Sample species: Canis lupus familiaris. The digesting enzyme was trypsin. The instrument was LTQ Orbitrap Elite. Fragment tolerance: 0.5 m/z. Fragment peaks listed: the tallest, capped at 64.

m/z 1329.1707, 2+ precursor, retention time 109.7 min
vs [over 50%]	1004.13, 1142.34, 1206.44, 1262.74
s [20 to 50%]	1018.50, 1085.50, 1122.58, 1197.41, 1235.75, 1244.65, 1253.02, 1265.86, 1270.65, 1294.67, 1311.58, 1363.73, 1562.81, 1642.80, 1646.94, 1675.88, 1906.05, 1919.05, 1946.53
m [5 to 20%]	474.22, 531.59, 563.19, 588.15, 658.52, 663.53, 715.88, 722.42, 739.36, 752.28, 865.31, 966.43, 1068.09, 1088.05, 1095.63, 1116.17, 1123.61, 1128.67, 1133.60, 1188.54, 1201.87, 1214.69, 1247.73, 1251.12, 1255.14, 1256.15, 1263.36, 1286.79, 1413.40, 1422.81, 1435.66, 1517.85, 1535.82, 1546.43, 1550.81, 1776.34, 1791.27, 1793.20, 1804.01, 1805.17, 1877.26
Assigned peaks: y4 = 474.22, y6 = 739.36, y9 = 1095.63, y11 = 1294.67, y12 = 1422.81, y13 = 1535.82, y16 = 1906.05, y17++ = 1018.50, b6 = 752.28, b9 = 1122.58, b10 = 1235.75, b11 = 1363.73, b13 = 1562.81, b14 = 1675.88, b15 = 1804.01, b16 = 1919.05, b19++ = 1142.34, b20++ = 1206.44, b21++ = 1262.74, y6-NH3 = 722.42, y13-H2O = 1517.85, b9 13C = 1123.61, b15 13C = 1805.17
Possible identities: {"KLHDEEIQELQAQIQDQHVQID": "99%"}
Modified residues: none
Formula: C113H181N33O41
Calculated mass: 2656.3093 Da
Precursor error: +6.6 ppm
Share of listed intensity explained: 47%
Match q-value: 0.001
Observed mass: 2656.327 Da
Peptide ends: one end was not made by the enzyme
Order taken from the database: K1-E5, I7-E9, A12-Q13, Q17-H18